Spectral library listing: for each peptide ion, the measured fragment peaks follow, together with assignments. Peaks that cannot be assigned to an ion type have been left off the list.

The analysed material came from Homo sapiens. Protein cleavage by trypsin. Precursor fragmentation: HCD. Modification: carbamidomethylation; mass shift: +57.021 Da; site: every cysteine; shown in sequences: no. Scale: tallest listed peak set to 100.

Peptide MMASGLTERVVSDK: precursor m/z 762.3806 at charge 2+
[
129.103, 38.4 y1-H2O
130.086, 17.9 y1-NH3
147.113, 38.8 y1
235.093, 85.8 a2
262.141, 21.5 y2
263.087, 79.7 b2
334.125, 15.3 b3
349.172, 22.8 y3
552.305, 11.4 y10++
595.825, 19.7 y11++
631.346, 57.6 y12++
696.861, 44.6 y13++
753.383, 43.0 parent-H2O++
933.501, 57.1 y8
1046.587, 17.3 y9
1103.597, 56.2 y10
1175.582, 49.5 b11
1190.640, 63.6 y11
1244.652, 14.3 y12-NH3
1261.680, 100.0 y12
1377.630, 39.6 b13
1392.693, 14.0 y13
]
Chance of being right: 99%

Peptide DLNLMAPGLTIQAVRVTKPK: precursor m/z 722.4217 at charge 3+
[
155.082, 3.2 int PG
200.139, 4.7 int LN-CO
201.124, 32.3 a2
217.137, 1.9 int LM-CO
226.119, 2.0 int APG
226.155, 4.5 y2-H2O
228.134, 11.1 int LN
229.118, 23.1 b2
242.151, 2.1 int IQ
244.165, 25.2 y2
245.132, 1.7 int LM
268.165, 2.3 int PGL
315.168, 2.2 a3
325.151, 3.0 b3-H2O
341.218, 2.2 int LNL
343.161, 53.6 b3
359.175, 3.5 int NLM
369.214, 4.3 int PGLT
372.261, 3.8 y3
428.254, 3.4 a4
456.245, 24.2 b4
587.287, 2.8 b5
658.326, 4.4 b6
677.435, 3.5 y12++
728.480, 3.3 y6
745.464, 11.3 y14-H2O++
754.469, 100.0 y14++
789.989, 63.9 y15++
855.510, 65.2 y16++
898.591, 6.8 y8
912.050, 8.9 y17++
969.068, 7.4 y18++
1009.509, 4.7 b10-NH3
1026.642, 12.1 y9
1240.773, 9.1 y11
]
Chance of being right: 99%